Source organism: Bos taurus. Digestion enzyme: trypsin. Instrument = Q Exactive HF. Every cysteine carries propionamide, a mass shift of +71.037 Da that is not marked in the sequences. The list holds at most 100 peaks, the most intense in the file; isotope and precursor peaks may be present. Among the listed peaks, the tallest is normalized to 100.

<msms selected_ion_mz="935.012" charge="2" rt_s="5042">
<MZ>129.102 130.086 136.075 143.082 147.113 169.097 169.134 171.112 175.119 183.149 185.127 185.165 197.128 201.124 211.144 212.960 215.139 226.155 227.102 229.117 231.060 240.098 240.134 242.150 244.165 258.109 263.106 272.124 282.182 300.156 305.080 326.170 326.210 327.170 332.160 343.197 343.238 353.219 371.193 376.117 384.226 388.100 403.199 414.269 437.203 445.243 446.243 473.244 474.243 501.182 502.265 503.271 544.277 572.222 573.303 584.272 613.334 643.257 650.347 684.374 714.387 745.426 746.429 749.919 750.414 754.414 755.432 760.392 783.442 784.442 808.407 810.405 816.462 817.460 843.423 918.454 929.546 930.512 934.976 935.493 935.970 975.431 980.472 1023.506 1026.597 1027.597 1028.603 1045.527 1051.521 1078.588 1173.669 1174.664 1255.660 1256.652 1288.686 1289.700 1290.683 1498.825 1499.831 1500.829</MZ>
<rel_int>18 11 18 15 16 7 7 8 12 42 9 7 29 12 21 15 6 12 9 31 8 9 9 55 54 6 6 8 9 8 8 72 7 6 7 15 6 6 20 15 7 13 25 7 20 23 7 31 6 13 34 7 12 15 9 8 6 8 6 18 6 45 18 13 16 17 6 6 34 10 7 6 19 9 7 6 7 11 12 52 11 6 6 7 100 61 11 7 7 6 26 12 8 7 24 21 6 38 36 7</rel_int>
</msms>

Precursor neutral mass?
1868.009 Da = 2 × (m/z − 1.00728).

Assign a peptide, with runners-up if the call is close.
AAVEPIDFPLAPAYAVPK (prob. 99%)

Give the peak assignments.
y1-H2O = 129.10, y1-NH3 = 130.09, immonium Y = 136.08, b2 = 143.08, y1 = 147.11, y2-H2O = 226.16, int(APA) = 240.13, b3 = 242.15, y2 = 244.17, int(PLA) = 282.18, int(AVE) = 300.16, int(VEP) = 326.17, y3-NH3 = 326.21, int(PAY) = 332.16, a4 = 343.20, y3 = 343.24, int(LAPA) = 353.22, b4 = 371.19, int(APAY) = 403.20, y4 = 414.27, int(PAYAV) = 502.27, int(PAYAV)+i = 503.27, int(PLAPAY) = 613.33, y7 = 745.43, y7+i = 746.43, y14^2 = 749.92, y14^2+i = 750.41, y8 = 816.46, y8+i = 817.46, b8 = 843.42, y9 = 929.55, y10 = 1026.60, y10+i = 1027.60, y10+2i = 1028.60, y11 = 1173.67, y11+i = 1174.66, y12 = 1288.69, y12+i = 1289.70, y14 = 1498.83, y14+i = 1499.83, y14+2i = 1500.83

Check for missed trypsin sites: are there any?
No missed cleavages.

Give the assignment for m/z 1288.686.
The signal at m/z 1288.686 corresponds to y12, namely the last 12 residues (DFPLAPAYAVPK), charge 1+.

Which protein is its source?
Acetyl-CoA acetyltransferase, mitochondrial (ACAT1, Q29RZ0), residues 313 to 330.

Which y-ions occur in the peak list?
y1, y2, y3, y4, y7, y8, y9, y10, y11, y12 and y14.